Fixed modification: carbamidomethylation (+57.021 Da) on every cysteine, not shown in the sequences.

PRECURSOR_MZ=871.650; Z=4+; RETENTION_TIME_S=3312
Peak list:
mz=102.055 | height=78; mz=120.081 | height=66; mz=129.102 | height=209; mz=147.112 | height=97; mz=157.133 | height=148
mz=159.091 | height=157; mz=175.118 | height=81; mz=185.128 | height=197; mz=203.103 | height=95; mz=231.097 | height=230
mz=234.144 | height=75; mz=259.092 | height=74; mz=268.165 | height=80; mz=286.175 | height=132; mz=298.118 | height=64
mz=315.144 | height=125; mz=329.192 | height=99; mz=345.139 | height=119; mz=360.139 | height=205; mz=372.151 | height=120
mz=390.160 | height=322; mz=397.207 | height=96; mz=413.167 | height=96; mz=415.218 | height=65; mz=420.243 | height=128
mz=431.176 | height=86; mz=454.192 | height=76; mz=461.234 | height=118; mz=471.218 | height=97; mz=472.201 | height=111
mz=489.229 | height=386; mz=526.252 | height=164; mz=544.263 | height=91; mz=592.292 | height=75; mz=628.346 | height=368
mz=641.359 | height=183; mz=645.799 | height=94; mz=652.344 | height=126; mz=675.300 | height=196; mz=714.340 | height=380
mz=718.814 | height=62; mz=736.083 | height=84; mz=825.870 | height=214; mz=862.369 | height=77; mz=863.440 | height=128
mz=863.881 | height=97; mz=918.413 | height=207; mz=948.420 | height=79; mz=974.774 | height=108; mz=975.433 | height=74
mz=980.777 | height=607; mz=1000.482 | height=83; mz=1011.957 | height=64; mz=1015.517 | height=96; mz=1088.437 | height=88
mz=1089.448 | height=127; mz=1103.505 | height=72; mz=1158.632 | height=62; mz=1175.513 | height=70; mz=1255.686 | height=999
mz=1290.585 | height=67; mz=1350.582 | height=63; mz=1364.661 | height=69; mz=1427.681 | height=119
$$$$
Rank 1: LATEEPPPRSPPESESEPYTFSHPNN(+0.98)GDVSSK
Chance of being right: 0.80
Not ruled out: LATEEPPPRSPPESESEPYTFSHPN(+0.98)NGDVSSK - 0.10
The fragments leave the site open.
Source protein: CUB domain-containing protein 1 (CDCP1, Q9H5V8) | Measured neutral mass: 3482.571 Da
Assignments (top candidate): 147.112: y1 +K; 234.144: y2 +S; 420.243: y4 +VS; 592.292: y6 +GD; 918.413: y9 +PNN(+0.98); 825.870: y15++; 948.420: y26+++; 980.777: y27+++ +P; 185.128: b2 +LA; 286.175: b3 +T; 415.218: b4 +E; 544.263: b5 +E; 129.102: y1-H2O; 268.165: b3-H2O; 397.207: b4-H2O; 526.252: b5-H2O; 157.133: a2; 360.139: internal-TEE; 431.176: internal-ATEE; 102.055: immonium E; 120.081: immonium F

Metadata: Biological source: Homo sapiens. Sample conditions: method: strong cation exchange fractionation; extract: strong cation exchange peptide fraction; fraction: SCX fraction 4. The sample was digested using trypsin. Fragmentation by HCD.